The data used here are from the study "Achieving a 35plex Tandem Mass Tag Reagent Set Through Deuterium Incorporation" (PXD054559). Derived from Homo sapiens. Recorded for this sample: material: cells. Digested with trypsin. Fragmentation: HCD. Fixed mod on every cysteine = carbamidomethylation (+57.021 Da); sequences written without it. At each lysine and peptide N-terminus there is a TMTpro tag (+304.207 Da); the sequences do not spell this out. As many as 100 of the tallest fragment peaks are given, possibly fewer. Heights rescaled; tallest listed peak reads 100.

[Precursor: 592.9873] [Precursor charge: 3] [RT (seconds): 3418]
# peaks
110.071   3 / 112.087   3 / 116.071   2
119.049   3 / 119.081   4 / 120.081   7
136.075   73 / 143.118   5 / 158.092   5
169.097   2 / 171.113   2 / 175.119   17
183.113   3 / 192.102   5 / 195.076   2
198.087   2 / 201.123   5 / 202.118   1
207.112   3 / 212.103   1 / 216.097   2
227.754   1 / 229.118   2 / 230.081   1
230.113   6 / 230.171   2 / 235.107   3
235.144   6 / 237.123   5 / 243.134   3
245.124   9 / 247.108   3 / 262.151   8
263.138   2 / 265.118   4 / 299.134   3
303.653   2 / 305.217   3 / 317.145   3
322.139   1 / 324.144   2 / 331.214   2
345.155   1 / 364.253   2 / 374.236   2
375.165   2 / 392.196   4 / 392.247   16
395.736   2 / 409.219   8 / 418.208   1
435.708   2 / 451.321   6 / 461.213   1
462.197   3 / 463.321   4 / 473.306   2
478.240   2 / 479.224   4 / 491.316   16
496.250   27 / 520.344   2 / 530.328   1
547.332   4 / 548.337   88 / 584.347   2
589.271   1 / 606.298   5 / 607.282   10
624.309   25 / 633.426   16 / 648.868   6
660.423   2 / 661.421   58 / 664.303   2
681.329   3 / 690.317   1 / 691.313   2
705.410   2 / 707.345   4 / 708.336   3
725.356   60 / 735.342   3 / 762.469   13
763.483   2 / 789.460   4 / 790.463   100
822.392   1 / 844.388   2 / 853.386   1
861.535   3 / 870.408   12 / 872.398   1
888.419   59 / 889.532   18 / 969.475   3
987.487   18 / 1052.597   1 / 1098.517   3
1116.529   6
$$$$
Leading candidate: SVGLEVYTQSFSR
Match confidence: near certain
Could also be: none
PTMs: only the fixed ones
Calculated monoisotopic mass: 1775.9379 Da
Mass error: +1.2 ppm
Explained intensity: 89%
Cleavages seen: 12 of 12
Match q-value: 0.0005
Peak annotations:
Imm-R-NH3	112.087
Imm-F	120.081
Imm-Y	136.075
GL-CO internal	143.118
y1-NH3	158.092
GL internal	171.113
y1	175.119
QS-H2O internal	198.087
EV-CO internal	201.123
TQ-CO internal	202.118
SF-CO internal	207.112
TQ-H2O internal	212.103
QS internal	216.097
EV internal	229.118
TQ internal	230.113
SF internal	235.107
VY-CO internal	235.144
YT-CO internal	237.123
LE internal	243.134
y2-NH3	245.124
YT-H2O internal	247.108
y2	262.151
VY internal	263.138
YT internal	265.118
TQS-H2O internal	299.134
y5-H2O^2	303.653
intact tag	305.217
TQS internal	317.145
SFS internal	322.139
a1	364.253
y3-NH3	392.196
b1	392.247
y3	409.219
y7-H2O^2	435.708
a2	463.321
b2-H2O	473.306
y4-H2O	478.240
y4-NH3	479.224
b2	491.316
y4	496.250
a3	520.344
b3-H2O	530.328
b3	548.337
y5-H2O	606.298
y5-NH3	607.282
y5	624.309
a4	633.426
b4	661.421
y6-H2O	707.345
y6-NH3	708.336
y6	725.356
a5	762.469
b5	790.463
a6	861.535
y7-H2O	870.408
y7	888.419
b6	889.532
y8-H2O	969.475
y8	987.487
b7	1052.597
y9-H2O	1098.517
y9	1116.529